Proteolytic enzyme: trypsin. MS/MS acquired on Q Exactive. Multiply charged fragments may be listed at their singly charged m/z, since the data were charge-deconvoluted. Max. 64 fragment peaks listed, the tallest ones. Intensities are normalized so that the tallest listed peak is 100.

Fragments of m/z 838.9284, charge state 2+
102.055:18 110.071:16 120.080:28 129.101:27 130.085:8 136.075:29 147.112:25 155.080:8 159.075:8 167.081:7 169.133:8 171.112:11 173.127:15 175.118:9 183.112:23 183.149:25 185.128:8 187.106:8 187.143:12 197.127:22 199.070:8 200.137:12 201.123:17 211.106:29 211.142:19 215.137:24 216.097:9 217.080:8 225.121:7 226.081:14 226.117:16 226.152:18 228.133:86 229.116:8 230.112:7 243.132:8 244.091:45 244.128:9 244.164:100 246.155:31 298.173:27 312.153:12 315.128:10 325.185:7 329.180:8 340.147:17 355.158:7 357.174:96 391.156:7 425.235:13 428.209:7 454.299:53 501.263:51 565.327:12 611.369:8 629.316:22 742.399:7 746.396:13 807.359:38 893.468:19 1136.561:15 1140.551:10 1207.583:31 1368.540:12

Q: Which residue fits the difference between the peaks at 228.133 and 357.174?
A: The distance between the peaks is 129.041, which fits the residue mass of glutamate (E), 129.043.

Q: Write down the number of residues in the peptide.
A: It contains 14 residues.

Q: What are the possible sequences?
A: LNEIANEFYEPLPK
Est. probability: 0.99

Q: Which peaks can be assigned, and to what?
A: 102.055 (imm E); 120.080 (imm F); 129.101 (y1-H2O+); 130.085 (y1-NH3+); 136.075 (imm Y); 147.112 (y1+); 183.149 (internal-PL-CO); 185.128 (internal-IA); 200.137 (a2+); 211.106 (b2-NH3+); 211.142 (internal-PL); 215.137 (internal-EI-CO); 216.097 (internal-NE-CO); 225.121 (internal-EI-H2O); 226.081 (internal-NE-H2O); 226.152 (y2-H2O+); 228.133 (b2+); 243.132 (internal-EI); 244.091 (internal-NE); 244.164 (y2+); 315.128 (internal-ANE); 329.180 (a3+); 340.147 (b3-NH3+); 357.174 (b3+); 391.156 (internal-NEF); 428.209 (internal-NEIA); 454.299 (y4+); 565.327 (y5-H2O+); 746.396 (y6+); 893.468 (y7+); 1136.561 (y9+); 1207.583 (y10+)

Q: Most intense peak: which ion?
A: The signal at m/z 244.164 is annotated y2+: the last 2 residues (PK), charge 1+.

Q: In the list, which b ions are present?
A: b2 and b3.